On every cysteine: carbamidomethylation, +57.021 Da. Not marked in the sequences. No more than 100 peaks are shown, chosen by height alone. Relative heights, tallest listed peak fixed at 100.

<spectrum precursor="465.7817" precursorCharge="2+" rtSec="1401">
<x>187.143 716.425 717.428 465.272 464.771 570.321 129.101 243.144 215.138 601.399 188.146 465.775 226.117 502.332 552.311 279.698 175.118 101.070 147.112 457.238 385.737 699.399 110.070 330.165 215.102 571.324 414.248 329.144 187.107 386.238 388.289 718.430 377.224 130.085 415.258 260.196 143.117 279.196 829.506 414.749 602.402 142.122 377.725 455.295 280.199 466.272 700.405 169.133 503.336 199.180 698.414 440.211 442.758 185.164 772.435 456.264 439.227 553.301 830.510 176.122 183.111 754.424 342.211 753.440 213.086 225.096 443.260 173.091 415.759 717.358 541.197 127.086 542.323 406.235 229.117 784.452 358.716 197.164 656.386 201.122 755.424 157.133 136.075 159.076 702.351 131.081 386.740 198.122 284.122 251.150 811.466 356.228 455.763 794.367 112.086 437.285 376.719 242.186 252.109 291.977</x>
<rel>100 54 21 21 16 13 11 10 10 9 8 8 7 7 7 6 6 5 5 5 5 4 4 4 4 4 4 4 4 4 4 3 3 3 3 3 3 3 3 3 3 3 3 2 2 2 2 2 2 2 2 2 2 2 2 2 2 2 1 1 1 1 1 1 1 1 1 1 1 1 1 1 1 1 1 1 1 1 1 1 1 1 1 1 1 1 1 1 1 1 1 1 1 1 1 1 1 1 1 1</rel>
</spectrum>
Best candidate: TIDVNKLK 0.99
Modified residues: none | Calculated monoisotopic mass: 929.5546 Da | Cleavages seen: 7 of 7 | From protein: GldK (gldK, A5FIS8) | Protein positions: 202-209 | Order not fixed by the main ion series: none
Labelled peaks:
129.101	y1-H2O
130.085	y1-NH3
147.112	y1
187.107	internal DV-CO
187.143	a2
188.146	a2 isotope
201.122	internal ID-CO
215.102	internal DV
215.138	b2
229.117	internal ID
242.186	y2-H2O
243.144	internal NK
260.196	y2
329.144	internal DVN
330.165	b3
342.211	internal VNK
356.228	internal NKL
358.716	y6++
388.289	y3
415.258	y7++
415.759	y7++ isotope
455.295	internal VNKL
457.238	internal DVNK
502.332	y4
503.336	y4 isotope
601.399	y5
602.402	y5 isotope
698.414	y6-H2O
699.399	y6-NH3
700.405	y6-NH3 isotope
716.425	y6
717.428	y6 isotope
718.430	y6 2nd isotope
784.452	b7
829.506	y7
830.510	y7 isotope

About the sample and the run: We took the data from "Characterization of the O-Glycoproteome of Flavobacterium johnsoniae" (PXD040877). Biological source: Flavobacterium johnsoniae UW101. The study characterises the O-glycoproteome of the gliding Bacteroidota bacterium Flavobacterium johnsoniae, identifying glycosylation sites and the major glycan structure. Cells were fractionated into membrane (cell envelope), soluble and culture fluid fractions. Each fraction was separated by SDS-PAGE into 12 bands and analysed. Sample conditions: strain: UW101; material: soluble fraction; extract: SDS-PAGE gel bands, trypsin digest. Proteins were proteolysed with trypsin. Note that the instrument was Orbitrap Fusion Lumos.